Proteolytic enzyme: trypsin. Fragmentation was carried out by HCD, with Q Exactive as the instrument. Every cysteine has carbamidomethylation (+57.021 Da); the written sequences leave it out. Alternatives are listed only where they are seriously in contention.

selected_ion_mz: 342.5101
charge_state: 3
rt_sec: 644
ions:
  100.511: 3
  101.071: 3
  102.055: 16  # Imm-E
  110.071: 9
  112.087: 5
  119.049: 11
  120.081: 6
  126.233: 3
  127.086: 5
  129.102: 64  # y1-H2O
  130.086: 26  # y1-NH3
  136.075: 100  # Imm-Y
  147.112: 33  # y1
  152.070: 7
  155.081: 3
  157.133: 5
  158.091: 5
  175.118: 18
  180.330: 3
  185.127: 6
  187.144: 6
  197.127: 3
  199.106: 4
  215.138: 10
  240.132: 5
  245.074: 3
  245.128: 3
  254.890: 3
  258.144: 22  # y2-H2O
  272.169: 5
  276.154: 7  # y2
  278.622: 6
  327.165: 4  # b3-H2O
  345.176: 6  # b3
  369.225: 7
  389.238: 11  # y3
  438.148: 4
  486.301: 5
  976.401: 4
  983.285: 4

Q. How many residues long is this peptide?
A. 8 amino acid residues.

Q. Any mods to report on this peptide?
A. Negative.

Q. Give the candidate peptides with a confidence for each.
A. KTDEYLEK
P(correct): 0.95
Runners-up: none found

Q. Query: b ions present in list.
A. b3.

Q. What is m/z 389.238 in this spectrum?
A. The peak at m/z 389.238 comes from y3, that is, the last 3 residues (LEK), charge 1+.